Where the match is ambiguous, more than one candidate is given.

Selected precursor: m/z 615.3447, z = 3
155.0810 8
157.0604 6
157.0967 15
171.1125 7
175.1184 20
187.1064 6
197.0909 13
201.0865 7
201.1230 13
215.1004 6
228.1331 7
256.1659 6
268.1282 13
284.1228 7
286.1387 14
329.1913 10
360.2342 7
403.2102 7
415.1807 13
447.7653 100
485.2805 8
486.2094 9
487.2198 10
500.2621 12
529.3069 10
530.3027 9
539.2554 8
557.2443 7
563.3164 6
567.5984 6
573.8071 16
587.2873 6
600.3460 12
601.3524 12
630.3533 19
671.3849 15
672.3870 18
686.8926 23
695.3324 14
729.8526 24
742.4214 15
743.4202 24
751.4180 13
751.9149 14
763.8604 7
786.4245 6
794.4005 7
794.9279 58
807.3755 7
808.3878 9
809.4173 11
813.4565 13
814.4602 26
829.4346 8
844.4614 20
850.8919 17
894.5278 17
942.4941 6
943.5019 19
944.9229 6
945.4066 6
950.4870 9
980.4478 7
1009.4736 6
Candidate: GVVSEIIHDPGRGAPLAR
Certainty: 0.90
Share of listed intensity explained: 39%; Backbone bonds with an ion: 8 of 17; From protein: 60S ribosomal protein L8-like (LOC104236908, A0A1U7XAY0); Protein positions: 43-60
Fragment ions:
mz,ion
447.7653,y_9^2
794.9279,y_15^2
686.8926,y_13^2
844.4614,y_16^2
175.1184,y_1
630.3533,y_12^2
894.5278,y_9
573.8071,y_11^2
157.0967,b_2
751.9149,y_14^2 13C
751.4180,y_14^2
950.4870,b_9
256.1659,b_3
786.4245,y_15-NH3^2

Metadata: Species sampled: Nicotiana benthamiana. Recorded for this sample: material: leaf; treatment: vehicle (DMSO). Enzymatic digestion was performed using trypsin. Note that the data were acquired on Q Exactive with HCD fragmentation.